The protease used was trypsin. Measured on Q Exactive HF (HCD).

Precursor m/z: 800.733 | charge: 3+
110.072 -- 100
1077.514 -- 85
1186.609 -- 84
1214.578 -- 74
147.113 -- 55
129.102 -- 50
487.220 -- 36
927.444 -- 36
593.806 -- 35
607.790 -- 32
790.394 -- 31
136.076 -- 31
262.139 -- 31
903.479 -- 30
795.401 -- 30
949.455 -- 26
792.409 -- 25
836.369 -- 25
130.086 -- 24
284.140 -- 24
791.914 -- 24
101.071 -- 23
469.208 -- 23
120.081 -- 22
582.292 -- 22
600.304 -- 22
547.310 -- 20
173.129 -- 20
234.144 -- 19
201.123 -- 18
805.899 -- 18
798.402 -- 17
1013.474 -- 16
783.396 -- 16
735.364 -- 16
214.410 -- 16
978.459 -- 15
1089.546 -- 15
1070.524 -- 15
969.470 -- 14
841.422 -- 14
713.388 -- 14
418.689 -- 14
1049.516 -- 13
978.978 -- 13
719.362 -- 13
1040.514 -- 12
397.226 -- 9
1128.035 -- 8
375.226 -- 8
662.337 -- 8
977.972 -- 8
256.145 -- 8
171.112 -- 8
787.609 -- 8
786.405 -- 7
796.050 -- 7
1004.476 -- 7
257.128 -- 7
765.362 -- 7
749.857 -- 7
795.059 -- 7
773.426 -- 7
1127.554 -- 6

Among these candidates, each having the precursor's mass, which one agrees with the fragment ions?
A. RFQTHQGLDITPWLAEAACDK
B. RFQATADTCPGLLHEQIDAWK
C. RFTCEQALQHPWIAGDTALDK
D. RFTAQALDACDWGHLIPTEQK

Answer: C (RFTCEQALQHPWIAGDTALDK). Totals of matched b and y ions: 4 for A, 5 for B, 23 for C and 5 for D.

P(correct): 99%
Fragment assignments: imm. Q 101.071, imm. H 110.072, imm. F 120.081, y1-H2O 129.102, y1-NH3 130.086, y1 147.113, int PW-CO 256.145, y2 262.139, int PW 284.140, y3 375.226, int PWI 397.226, b7²⁺ 418.689, y5 547.310, y11²⁺ 593.806, b10²⁺ 607.790, y6 662.337, y7 719.362, y8 790.394, p-NH3³⁺ 795.059, b13²⁺ 805.899, b7 836.369, b14²⁺ 841.422, y9 903.479, b16²⁺ 927.444, b8 949.455, b17²⁺ 977.972, b18-H2O²⁺ 1004.476, b18²⁺ 1013.474, a9 1049.516, b9 1077.514, y10 1089.546, b20²⁺ 1127.554, y11 1186.609, b10 1214.578